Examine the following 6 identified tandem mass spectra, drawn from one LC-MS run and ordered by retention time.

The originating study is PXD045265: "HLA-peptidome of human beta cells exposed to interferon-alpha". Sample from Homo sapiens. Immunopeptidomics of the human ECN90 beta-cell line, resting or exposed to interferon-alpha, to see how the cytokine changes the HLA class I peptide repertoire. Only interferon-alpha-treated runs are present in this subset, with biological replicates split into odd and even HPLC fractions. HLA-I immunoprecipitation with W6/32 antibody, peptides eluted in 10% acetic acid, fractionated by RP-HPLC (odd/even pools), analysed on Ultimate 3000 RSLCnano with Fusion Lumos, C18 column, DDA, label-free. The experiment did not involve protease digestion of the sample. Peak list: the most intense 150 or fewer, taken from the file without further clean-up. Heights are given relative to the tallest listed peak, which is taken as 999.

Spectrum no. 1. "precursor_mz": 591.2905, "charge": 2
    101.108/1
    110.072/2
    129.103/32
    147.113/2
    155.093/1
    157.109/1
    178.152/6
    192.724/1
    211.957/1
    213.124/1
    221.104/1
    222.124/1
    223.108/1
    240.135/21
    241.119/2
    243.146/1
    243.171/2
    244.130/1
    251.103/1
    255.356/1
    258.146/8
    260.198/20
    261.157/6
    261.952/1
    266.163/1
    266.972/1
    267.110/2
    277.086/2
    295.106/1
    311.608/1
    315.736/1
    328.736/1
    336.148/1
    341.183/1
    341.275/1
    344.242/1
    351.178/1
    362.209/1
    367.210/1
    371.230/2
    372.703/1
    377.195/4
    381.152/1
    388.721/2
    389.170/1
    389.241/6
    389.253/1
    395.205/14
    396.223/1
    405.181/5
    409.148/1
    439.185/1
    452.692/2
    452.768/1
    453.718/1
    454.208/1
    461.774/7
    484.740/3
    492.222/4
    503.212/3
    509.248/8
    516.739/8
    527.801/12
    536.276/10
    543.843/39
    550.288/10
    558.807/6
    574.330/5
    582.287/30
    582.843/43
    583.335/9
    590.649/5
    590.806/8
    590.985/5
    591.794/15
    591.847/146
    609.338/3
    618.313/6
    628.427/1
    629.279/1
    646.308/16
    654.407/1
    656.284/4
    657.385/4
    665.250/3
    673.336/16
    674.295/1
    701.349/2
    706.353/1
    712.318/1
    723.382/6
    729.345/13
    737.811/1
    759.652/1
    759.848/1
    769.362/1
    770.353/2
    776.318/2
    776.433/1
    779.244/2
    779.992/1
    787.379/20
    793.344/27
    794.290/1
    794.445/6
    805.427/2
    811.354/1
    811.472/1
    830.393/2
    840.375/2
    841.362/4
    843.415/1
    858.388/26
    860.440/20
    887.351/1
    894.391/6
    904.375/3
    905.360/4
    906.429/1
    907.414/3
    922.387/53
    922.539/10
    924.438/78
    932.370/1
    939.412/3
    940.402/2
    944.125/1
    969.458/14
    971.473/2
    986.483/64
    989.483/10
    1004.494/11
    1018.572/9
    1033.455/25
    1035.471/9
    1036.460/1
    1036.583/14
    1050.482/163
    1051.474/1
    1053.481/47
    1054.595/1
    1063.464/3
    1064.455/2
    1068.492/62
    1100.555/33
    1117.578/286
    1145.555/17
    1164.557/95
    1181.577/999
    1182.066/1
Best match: KEHNHM(ox)EKL [firm, 99%]
Mods: oxidation on M6; Organism: Homo sapiens
Assignments:
  101.108 a1
  110.072 imm H
  240.135 b2-H2O
  241.119 b2-NH3
  243.171 y2-NH3
  258.146 b2
  260.198 y2
  367.210 a3
  371.230 y3-H2O
  377.195 b3-H2O
  381.152 int EHN
  389.170 int HNH
  389.241 y3
  395.205 b3
  405.181 int M(ox)EK
  452.692 b7-H2O++
  453.718 y7-H2O++
  454.208 y7-NH3++
  492.222 b4-NH3
  509.248 b4
  516.739 b8-H2O++
  536.276 y4
  582.287 p-H2O++
  609.338 y5-CH4SO
  618.313 a5
  629.279 b5-NH3
  646.308 b5
  673.336 y5
  723.382 y6-CH4SO
  729.345 b6-CH4SO
  769.362 y6-H2O
  770.353 y6-NH3
  776.318 b6-NH3
  787.379 y6
  793.344 b6
  858.388 b7-CH4SO
  860.440 y7-CH4SO
  894.391 a7
  904.375 b7-H2O
  905.360 b7-NH3
  906.429 y7-H2O
  907.414 y7-NH3
  922.387 b7
  924.438 y7
  986.483 b8-CH4SO
  989.483 y8-CH4SO
  1033.455 b8-NH3
  1035.471 y8-H2O
  1036.460 y8-NH3
  1050.482 b8
  1053.481 y8
  1181.577 p

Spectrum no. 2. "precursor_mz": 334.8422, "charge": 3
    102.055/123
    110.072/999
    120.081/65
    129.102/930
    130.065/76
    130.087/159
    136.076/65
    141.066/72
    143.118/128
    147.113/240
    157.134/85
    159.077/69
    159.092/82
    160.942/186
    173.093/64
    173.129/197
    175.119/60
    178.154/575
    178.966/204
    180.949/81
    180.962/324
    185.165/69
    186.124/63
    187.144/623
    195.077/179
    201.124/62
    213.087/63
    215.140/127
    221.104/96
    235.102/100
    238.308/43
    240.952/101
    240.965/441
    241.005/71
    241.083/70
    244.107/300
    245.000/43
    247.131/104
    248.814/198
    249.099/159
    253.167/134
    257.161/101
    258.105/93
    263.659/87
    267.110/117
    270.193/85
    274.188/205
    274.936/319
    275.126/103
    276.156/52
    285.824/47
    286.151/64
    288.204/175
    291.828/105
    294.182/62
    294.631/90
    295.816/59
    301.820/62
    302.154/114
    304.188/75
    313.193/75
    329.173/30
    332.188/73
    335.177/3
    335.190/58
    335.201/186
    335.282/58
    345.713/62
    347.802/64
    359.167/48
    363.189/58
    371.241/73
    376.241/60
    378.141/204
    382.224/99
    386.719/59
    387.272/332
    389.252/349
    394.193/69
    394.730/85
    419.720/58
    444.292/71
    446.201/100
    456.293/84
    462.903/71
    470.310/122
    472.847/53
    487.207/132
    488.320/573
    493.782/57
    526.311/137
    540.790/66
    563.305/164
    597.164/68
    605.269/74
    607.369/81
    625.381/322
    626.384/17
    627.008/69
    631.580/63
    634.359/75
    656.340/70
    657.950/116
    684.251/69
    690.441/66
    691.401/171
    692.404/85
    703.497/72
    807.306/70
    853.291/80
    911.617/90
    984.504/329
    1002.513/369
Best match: (pyro)-QEHHTLRV [firm, 99%]
Mods: cyclisation to pyroglutamate on the N-terminus
Assignments:
  102.055 imm E
  110.072 imm H
  213.087 a2
  241.083 b2
  249.099 b4-H2O++
  257.161 y2-NH3
  258.105 b4++
  274.188 y2
  304.188 y5-H2O++
  313.193 y5++
  371.241 int TLR
  378.141 b3
  387.272 y3
  470.310 y4-H2O
  488.320 y4
  607.369 y5-H2O
  625.381 y5
  626.384 y5 isotope
  1002.513 p

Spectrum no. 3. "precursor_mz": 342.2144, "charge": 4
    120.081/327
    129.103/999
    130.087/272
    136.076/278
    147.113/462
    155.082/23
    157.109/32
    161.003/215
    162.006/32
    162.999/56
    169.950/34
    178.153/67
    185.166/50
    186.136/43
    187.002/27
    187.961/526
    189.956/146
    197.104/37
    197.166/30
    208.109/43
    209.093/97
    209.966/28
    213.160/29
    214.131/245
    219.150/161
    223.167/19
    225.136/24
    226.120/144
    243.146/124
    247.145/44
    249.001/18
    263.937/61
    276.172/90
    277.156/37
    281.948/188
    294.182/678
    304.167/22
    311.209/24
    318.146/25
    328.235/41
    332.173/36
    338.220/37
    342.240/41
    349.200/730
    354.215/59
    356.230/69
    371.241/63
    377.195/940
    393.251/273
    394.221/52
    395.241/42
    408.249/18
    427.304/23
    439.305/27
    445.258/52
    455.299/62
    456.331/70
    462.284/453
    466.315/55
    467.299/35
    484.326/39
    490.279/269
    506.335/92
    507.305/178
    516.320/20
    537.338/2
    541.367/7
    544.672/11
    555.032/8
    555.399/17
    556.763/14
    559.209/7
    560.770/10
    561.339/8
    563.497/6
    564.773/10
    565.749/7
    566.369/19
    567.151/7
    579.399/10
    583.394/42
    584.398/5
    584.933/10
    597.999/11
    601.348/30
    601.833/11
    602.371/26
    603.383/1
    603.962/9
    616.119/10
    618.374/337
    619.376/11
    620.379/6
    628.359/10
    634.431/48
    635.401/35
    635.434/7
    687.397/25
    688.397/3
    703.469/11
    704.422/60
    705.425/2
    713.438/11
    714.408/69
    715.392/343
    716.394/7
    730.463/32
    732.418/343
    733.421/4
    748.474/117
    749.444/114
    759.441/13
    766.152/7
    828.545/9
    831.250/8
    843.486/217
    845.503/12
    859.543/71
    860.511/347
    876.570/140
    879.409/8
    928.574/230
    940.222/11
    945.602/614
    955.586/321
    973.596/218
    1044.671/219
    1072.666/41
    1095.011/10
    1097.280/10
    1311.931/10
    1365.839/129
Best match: RGYIKNKLVFK [firm, 99%]
Mods: none; Organism: Homo sapiens
Assignments:
  120.081 imm F
  129.103 y1-H2O
  130.087 y1-NH3
  136.076 imm Y
  147.113 y1
  185.166 int LV-CO
  186.136 a2
  197.104 b2-NH3
  213.160 int LV
  214.131 b2
  219.150 int VF-CO
  243.146 int KN
  247.145 int VF
  276.172 y2-H2O
  277.156 y2-NH3
  294.182 y2
  349.200 a3
  356.230 int IKN
  371.241 int KNK
  377.195 b3
  393.251 y3
  455.299 int NKLV
  462.284 a4
  484.326 int IKNK
  490.279 b4
  506.335 y4
  601.348 b5-NH3
  618.374 b5
  619.376 b5 isotope
  620.379 b5 2nd isotope
  634.431 y5
  635.434 y5 isotope
  704.422 a6
  705.425 a6 isotope
  714.408 b6-H2O
  715.392 b6-NH3
  716.394 b6-NH3 isotope
  732.418 b6
  733.421 b6 isotope
  748.474 y6
  843.486 b7-NH3
  859.543 y7-NH3
  860.511 b7
  876.570 y7
  945.602 a8
  955.586 b8-H2O
  973.596 b8
  1044.671 a9
  1072.666 b9
  1365.839 p

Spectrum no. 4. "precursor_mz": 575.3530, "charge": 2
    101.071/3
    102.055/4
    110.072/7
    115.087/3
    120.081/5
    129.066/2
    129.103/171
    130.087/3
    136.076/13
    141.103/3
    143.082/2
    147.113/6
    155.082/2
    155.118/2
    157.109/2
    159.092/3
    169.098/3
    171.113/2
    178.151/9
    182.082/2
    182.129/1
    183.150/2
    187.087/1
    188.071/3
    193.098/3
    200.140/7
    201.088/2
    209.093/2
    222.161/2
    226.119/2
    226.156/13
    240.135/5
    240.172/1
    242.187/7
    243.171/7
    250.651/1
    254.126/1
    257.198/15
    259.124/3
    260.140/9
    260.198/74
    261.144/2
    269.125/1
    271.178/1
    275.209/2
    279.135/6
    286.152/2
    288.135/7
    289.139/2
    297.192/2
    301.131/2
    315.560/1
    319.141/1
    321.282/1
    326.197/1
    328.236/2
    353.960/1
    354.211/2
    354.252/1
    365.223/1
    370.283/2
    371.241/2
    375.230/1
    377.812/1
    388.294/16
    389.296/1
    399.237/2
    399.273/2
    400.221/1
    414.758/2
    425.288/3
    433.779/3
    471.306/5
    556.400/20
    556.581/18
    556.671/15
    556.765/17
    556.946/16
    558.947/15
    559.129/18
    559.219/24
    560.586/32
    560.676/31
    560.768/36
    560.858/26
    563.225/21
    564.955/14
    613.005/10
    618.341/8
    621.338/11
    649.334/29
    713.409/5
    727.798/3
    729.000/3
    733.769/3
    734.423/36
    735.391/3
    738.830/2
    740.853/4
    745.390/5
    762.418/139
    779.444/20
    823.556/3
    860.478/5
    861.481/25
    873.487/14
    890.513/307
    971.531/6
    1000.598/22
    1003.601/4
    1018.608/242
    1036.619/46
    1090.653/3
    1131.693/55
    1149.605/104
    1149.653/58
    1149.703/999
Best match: REISYLKKL [good, 95%]
Mods: none; Organism: Homo sapiens
Assignments:
  102.055 imm E
  136.076 imm Y
  242.187 y2-H2O
  243.171 y2-NH3
  260.198 y2
  269.125 b2-NH3
  286.152 b2
  370.283 y3-H2O
  371.241 a3
  388.294 y3
  389.296 y3 isotope
  399.237 b3
  621.338 a5
  649.334 b5
  734.423 a6
  745.390 b6-NH3
  762.418 b6
  873.487 b7-NH3
  890.513 b7
  1000.598 b8-H2O
  1018.608 b8
  1149.703 p

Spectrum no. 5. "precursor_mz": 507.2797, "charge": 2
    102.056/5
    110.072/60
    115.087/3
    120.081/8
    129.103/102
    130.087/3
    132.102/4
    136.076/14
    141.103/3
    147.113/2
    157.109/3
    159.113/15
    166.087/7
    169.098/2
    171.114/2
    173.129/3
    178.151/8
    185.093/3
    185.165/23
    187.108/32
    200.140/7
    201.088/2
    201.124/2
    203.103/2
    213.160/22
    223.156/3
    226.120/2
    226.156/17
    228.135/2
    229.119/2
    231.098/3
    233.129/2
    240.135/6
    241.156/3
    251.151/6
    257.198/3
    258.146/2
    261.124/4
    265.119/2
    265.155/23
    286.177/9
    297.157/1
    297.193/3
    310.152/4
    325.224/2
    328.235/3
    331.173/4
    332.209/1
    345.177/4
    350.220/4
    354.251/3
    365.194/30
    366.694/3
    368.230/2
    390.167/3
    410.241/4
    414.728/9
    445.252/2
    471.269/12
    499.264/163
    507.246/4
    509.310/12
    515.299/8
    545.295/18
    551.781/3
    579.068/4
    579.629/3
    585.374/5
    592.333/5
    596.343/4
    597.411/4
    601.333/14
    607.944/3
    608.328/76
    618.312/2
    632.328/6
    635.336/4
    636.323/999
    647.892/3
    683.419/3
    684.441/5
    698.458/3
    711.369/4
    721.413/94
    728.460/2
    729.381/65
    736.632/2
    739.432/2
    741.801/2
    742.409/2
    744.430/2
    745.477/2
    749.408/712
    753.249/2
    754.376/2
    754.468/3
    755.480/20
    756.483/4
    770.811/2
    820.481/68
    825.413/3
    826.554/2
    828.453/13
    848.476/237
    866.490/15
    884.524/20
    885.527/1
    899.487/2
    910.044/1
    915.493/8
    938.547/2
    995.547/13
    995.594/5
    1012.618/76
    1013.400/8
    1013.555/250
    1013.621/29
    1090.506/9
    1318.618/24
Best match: RSSPAHLVF [firm, 98%]
Mods: none; Organism: Homo sapiens
Assignments:
  110.072 imm H
  120.081 imm F
  141.103 int PA-CO
  166.087 y1
  169.098 int PA
  185.093 int SP
  185.165 int LV-CO
  213.160 int LV
  223.156 int HL-CO
  251.151 int HL
  265.155 y2
  310.152 b6-NH3++
  331.173 b3
  350.220 int HLV
  366.694 b7-NH3++
  471.269 a5
  499.264 b5
  515.299 y4
  608.328 a6
  618.312 b6-H2O
  636.323 b6
  721.413 a7
  749.408 b7
  820.481 a8
  848.476 b8
  1013.555 p

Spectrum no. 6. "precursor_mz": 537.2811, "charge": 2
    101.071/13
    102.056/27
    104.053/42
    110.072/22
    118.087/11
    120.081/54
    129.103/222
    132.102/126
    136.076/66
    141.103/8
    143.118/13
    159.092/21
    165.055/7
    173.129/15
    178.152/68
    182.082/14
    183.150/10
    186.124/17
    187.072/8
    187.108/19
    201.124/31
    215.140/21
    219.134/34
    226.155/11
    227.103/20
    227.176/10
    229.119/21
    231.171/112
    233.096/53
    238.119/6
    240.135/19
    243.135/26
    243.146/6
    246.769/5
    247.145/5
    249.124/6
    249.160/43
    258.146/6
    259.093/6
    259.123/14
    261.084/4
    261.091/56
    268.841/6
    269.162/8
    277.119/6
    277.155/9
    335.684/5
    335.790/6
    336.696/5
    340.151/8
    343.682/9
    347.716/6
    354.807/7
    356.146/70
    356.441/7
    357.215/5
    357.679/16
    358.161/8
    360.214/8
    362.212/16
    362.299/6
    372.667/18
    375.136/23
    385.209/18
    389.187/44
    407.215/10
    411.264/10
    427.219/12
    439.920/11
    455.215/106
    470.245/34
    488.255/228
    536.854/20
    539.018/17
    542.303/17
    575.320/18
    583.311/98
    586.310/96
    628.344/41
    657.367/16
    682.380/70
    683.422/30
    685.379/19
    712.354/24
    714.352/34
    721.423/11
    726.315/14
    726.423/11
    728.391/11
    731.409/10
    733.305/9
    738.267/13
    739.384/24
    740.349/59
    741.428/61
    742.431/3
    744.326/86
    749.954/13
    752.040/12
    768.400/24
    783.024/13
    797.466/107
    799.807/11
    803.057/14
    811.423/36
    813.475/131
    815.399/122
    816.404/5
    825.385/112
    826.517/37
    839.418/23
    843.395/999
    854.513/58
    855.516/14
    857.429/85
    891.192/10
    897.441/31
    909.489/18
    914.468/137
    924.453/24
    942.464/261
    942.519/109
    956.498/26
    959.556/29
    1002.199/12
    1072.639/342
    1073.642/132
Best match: MEKVPEEVL [firm, 99%]
Mods: none; Organism: Homo sapiens
Assignments:
  102.056 imm E
  104.053 imm M
  132.102 y1
  201.124 int EV-CO
  227.103 int PE
  229.119 int EV
  231.171 y2
  233.096 a2
  240.135 int EK-H2O
  258.146 int EK
  259.093 int EE
  261.091 b2
  340.151 int EEV-H2O
  356.146 int PEE
  357.215 int EKV
  357.679 b6++
  358.161 int EEV
  360.214 y3
  389.187 b3
  455.215 int VPEE
  470.245 b4-H2O
  488.255 b4
  586.310 y5
  685.379 y6
  714.352 b6
  813.475 y7
  815.399 a7
  816.404 a7 isotope
  825.385 b7-H2O
  843.395 b7
  914.468 a8
  924.453 b8-H2O
  942.464 b8
  942.519 y8